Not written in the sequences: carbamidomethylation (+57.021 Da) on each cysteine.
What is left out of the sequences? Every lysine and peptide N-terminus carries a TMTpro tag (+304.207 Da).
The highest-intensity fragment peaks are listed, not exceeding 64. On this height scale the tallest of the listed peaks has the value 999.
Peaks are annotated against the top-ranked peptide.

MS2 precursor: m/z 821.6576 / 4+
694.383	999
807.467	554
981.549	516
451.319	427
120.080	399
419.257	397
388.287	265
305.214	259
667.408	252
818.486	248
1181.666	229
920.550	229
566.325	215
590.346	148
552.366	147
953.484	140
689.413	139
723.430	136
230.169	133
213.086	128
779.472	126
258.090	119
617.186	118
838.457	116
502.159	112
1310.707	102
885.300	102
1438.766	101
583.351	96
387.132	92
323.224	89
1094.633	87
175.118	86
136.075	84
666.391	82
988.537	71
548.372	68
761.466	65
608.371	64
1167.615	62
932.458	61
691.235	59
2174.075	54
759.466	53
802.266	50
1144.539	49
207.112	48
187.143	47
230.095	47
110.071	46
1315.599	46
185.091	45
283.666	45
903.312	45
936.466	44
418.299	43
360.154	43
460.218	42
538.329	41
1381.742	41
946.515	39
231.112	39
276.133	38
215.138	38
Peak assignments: b3 at 694.383, b4 at 807.467, y1 at 451.319, imm(F) at 120.080, b1 at 419.257, intact tag at 305.214, b5 at 920.550, b2 at 566.325, y2 at 552.366, y6 at 953.484, y4 at 723.430, a4 at 779.472, internal PC at 258.090, internal PCEDD at 617.186, y5 at 838.457, internal PCED at 502.159, internal PCE at 387.132, a3 at 666.391, y8 at 1167.615, internal TL-CO at 187.143, internal PC-CO at 230.095, y6-NH3 at 936.466, a2 at 538.329, internal FQ at 276.133, internal TL at 215.138
Candidate: NFQILPCEDDGQTFFTLDDGNTK
Match confidence: confident, 99%
Lower-ranked matches: none
Calculated monoisotopic mass: 3282.6000 Da | Bonds covered: 11 of 22 | Protein: Growth factor receptor-bound protein 10 (Grb10, Q60760) | Protein positions: 568-590 | Organism: Mus musculus | Neutral mass: 3282.601 Da

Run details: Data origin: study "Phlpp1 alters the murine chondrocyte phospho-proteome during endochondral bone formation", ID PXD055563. In terms of species, the sample is from Mus musculus. Recorded for this sample: material: chondrocytes; extract: total protein (unenriched); fraction: 02. Proteolysis: trypsin. Acquisition was done on Orbitrap Fusion Lumos.